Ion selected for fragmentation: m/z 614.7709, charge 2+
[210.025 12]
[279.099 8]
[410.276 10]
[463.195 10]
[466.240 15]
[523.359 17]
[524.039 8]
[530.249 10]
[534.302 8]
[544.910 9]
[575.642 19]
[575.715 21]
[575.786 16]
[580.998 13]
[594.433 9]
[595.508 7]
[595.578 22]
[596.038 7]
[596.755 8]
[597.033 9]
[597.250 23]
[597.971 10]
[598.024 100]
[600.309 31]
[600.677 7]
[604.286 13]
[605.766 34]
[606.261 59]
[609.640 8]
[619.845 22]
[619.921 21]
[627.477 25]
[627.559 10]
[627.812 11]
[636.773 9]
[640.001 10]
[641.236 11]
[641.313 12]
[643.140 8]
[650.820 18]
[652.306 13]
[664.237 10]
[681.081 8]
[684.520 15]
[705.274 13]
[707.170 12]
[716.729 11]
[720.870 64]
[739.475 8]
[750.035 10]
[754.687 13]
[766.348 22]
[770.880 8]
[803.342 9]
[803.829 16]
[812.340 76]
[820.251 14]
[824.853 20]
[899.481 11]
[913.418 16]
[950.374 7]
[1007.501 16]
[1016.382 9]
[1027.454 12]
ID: NSNFNGEGFSR [confident, 99%]
Modifications: none
Calculated mass: 1227.5269 Da
Mass error: +0.3 ppm
Cleavages seen: 5 of 10
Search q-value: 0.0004
Measured neutral mass: 1227.527 Da
Marked peaks: [(466.240, "y4"), (652.306, "y6"), (766.348, "y7"), (913.418, "y8"), (1027.454, "y9"), (463.195, "b4"), (605.766, "precursor-H2O^2+"), (606.261, "precursor-NH3^2+")]

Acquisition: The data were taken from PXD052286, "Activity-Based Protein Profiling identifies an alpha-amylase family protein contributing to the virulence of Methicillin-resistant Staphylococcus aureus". organism=Staphylococcus aureus. Activity-based protein profiling was used to find active retaining glycosidases in methicillin-resistant Staphylococcus aureus as possible drug targets. Live USA300 JE2 cells were labelled with a cocktail of three biotinylated glycosidase probes or with DMSO vehicle, in three biological replicates, and the probe-bound proteins were enriched on streptavidin and identified by LC-MS/MS. Candidate enzymes were then tested by CRISPRi silencing for growth, biofilm formation and virulence. Experimental condition: strain: USA300 JE2; material: cells; medium: tryptic soy agar with 100 mM MgCl2; time: 24 h growth; extract: streptavidin enrichment of probe-labelled proteins. Proteins were proteolysed with trypsin. The fragmentation method was CID, and the measurements were made on LTQ Orbitrap.